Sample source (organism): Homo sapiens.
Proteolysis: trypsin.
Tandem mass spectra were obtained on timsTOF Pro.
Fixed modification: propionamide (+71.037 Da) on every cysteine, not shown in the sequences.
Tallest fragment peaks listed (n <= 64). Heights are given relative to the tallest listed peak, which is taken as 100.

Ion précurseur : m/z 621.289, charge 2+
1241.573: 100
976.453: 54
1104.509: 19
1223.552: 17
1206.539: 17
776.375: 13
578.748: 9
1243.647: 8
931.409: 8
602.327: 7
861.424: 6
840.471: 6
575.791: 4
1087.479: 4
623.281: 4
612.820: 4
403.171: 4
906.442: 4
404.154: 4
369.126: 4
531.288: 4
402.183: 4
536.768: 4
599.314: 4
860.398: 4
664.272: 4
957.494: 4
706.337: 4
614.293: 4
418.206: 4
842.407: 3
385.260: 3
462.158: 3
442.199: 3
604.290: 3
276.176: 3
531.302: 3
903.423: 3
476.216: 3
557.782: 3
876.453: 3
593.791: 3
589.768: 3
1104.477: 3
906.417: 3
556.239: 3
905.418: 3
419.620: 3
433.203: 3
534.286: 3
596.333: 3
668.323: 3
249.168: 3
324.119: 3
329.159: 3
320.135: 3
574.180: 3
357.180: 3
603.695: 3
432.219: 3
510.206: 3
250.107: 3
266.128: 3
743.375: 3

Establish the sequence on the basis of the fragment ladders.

The neutral mass of the precursor (m/z 621.289, 2+) is 1240.563 Da.

y ions read from the C-terminal end; the starting point is water plus a proton (19.018):
y(n) 418.206: +399.188 = an unassigned stretch
y(n) 531.288: +113.082 = L/I
y(n) 602.327: +71.039 = A
y(n) 776.375: +174.048 = C(+71.04)
y(n) 905.418: +129.043 = E
y(n) 976.453: +71.035 = A
y(n) 1104.509: +128.056 = Q
Remainder from the last y ion to MH+: 137.06 = H

That gives HQAECAL<gap 399.188>; these steps do not settle the rest. L = Leu or Ile.

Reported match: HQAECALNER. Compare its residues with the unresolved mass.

NER accounts for the 399.188 gap (calc. 399.187).
The whole peptide comes to 1240.562 Da, against 1240.563 measured.

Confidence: confident, 99%
What each peak is:
266.13	b2
320.14	b3-NH3
357.18	LNE internal
418.21	y3
531.29	y4
602.33	y5
776.38	y6
905.42	y7
906.42	y7 isotope
976.45	y8
1087.48	y9-NH3
1104.51	y9
1241.57	p